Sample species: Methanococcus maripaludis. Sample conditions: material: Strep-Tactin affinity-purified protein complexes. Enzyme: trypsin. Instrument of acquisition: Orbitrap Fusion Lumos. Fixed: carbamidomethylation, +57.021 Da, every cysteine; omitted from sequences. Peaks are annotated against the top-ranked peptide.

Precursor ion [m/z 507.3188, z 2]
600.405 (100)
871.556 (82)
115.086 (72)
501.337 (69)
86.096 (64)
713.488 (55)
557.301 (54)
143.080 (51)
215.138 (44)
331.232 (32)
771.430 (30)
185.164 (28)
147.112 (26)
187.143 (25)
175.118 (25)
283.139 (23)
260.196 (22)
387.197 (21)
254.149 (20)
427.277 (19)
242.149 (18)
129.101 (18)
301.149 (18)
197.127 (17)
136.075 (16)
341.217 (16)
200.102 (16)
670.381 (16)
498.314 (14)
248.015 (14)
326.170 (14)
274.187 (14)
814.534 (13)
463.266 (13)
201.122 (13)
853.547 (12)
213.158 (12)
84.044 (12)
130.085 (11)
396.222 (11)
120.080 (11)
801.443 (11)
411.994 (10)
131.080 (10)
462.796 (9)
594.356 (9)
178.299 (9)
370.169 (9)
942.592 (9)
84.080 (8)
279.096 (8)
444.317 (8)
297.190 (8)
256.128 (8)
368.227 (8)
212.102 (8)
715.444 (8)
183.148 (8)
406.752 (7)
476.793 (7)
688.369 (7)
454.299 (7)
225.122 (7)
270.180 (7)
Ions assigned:
84.080,Imm-K-NH3
86.096,Imm-L/I
115.086,a2
129.101,y1-H2O
130.085,y1-NH3
143.080,b2
147.112,y1
185.164,IV-CO internal
187.143,TI-CO internal
197.127,TI-H2O internal
200.102,b3
213.158,IV internal
215.138,TI internal
242.149,GIA internal
260.196,y2
270.180,IVG internal
283.139,b4-H2O
301.149,b4
331.232,y3
341.217,VGIA internal
396.222,b5-H2O
427.277,y9-H2O^2+
444.317,y4
462.796,y10-H2O^2+
498.314,p-H2O^2+
501.337,y5
600.405,y6
713.488,y7
814.534,y8
853.547,y9-H2O
871.556,y9
942.592,y10
Match: AAGTIVGIALK, probability 99%
Modified residues: none; Elemental formula: C46H84N12O13; Error: -5.0 ppm; Cleavages seen: 10 of 10; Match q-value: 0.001; From protein: S-layer protein (slp, Q6M088); Location: 406-416; Taxon: Methanococcus maripaludis; Peptide ends: one end was not made by the enzyme